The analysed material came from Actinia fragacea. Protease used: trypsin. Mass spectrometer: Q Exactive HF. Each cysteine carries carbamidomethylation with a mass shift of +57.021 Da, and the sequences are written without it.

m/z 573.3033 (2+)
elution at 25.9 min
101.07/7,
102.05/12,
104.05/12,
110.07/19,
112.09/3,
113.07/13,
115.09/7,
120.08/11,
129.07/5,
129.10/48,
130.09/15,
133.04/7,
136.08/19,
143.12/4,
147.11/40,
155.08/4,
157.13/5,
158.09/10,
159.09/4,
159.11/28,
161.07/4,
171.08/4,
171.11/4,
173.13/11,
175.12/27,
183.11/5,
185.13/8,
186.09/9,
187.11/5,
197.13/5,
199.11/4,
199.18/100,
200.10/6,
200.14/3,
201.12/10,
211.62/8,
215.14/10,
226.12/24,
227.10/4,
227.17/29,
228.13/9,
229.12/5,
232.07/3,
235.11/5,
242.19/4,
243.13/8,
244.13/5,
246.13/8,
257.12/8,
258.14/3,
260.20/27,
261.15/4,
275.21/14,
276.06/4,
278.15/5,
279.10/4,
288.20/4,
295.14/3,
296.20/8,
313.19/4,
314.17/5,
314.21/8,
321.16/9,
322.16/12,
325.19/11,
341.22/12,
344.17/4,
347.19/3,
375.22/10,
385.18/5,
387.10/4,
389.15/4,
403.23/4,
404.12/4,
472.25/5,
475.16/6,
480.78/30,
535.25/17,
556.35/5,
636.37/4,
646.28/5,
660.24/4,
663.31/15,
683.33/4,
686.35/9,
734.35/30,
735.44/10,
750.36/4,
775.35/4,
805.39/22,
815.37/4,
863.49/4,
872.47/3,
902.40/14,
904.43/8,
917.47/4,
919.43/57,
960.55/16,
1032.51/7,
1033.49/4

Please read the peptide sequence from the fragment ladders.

Precursor record: m/z 573.3033 | charge 2+ | neutral mass 1144.592 Da.

y series (read from the C-terminus; start 19.018, water plus a proton):
y1 147.11: +128.09 = K
y2 260.20: +113.09 = L/I
y3 375.22: +115.02 = D
y4 535.25: +160.03 = C(+57.02)
y5 663.31: +128.06 = Q
y6 734.35: +71.04 = A
y7 805.39: +71.04 = A
y8 919.43: +114.04 = N
y9 1032.51: +113.08 = L/I
The whole peptide (MH+) lies 113.09 above the last y ion, matching L/I

From the N-terminus, the b series, with one proton (1.007) as its origin:
b2 227.17: +226.16 = possibly L/I + L/I
b3 341.22: +114.05 = N

Peptide matched to the spectrum: IINAAQCDLK, computed mass 1144.591 Da. The masses do not tell L from I, so that choice is not read from the ladders.

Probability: 99%
Ions assigned: 101.07 immonium Q, 129.10 y1-H2O+, 130.09 y1-NH3+, 133.04 immonium C(cam), 147.11 y1+, 199.18 a2+, 227.17 b2+, 242.19 y2-H2O+, 257.12 int. NAA, 260.20 y2+, 341.22 b3+, 375.22 y3+, 385.18 int. NAAQ, 389.15 int. CDL, 404.12 int. QCD, 475.16 int. AQCD, 535.25 y4+, 646.28 y5-NH3+, 663.31 y5+, 734.35 y6+, 805.39 y7+, 902.40 y8-NH3+, 919.43 y8+, 1032.51 y9+